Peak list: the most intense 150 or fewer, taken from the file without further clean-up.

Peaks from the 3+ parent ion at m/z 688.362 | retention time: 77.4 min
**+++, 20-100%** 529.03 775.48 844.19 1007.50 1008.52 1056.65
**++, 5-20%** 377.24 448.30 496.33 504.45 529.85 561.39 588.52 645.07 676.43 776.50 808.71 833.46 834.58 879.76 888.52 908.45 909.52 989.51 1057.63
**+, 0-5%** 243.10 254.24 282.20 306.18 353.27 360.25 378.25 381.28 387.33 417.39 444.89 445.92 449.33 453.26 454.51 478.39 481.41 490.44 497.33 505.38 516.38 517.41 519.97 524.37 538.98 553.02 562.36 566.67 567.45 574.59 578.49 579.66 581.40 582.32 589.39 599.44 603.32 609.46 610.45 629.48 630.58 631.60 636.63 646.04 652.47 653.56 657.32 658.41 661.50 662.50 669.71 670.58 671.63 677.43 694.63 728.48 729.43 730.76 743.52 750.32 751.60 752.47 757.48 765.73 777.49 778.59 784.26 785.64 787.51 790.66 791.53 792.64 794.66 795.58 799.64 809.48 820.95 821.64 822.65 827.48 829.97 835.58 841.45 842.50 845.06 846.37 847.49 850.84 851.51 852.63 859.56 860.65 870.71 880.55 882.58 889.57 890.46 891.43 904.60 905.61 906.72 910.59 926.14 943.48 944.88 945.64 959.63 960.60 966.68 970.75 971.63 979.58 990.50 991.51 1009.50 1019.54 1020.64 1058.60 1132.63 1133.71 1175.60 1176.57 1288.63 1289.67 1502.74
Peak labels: y2 +MR 306.18, y3 +A 377.24, y4 +A 448.30, y5 +L 561.39, y6 +D 676.43, y7 +V 775.48, y8 +I 888.52, y9 +A 959.63, y10 +P 1056.65, y10(2+) 529.03, y16(2+) 852.63, b6 750.32, b7 +T 851.51, b8 +G 908.45, b9 +V 1007.50, b9(2+) 504.45, b10(2+) +P 553.02, b11 +A 1175.60, b11(2+) 588.52, b12(2+) +I 645.07, b15(2+) +VDL 808.71, b16(2+) +A 844.19, b17(2+) +A 879.76, y10-H2O(2+) 519.97, b7-H2O 833.46, b9-H2O 989.51, y3 M+1 378.25, y4 M+1 449.33, y5 M+1 562.36, y6 M+1 677.43, y7 M+1 776.50, y8 M+1 889.57, b8 M+1 909.52, y9 M+1 960.60, b9 M+1 1008.52, y10 M+1 1057.63, b11 M+1 1176.57
Candidates:
- VLM[Oxidation]QDFTGVPAIVDLAAMR 99%
Mods: oxidation on M3; Molecular formula: C91H151N23O27S2; Monoisotopic mass: 2062.0591 Da; Explained intensity: 73%; Cleavages seen: 13 of 18; Precursor neutral mass: 2062.064 Da; Residues whose order the peaks leave open: V1-M3, Q4-F6, M18-R19

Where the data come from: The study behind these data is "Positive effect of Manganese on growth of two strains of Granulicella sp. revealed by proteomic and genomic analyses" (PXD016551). Organism of origin: Granulicella sp. Cells bead-beaten in TE buffer, cytosolic proteins separated by SDS-PAGE, lanes cut into 10 slices, in-gel trypsin digestion; EASY-nLC II 76 min gradient, LTQ Orbitrap Velos, data-dependent top-20 CID, positive mode. Recorded for this sample: strain: 5B5; genome: CP046444; material: cells (cytosolic protein extract); time: day 4 of growth; medium: PSYL5 medium. The peptides come from proteins digested with trypsin. Acquisition details: instrument LTQ Orbitrap Velos, fragmentation CID. Fragment m/z values are accurate only to about 0.5.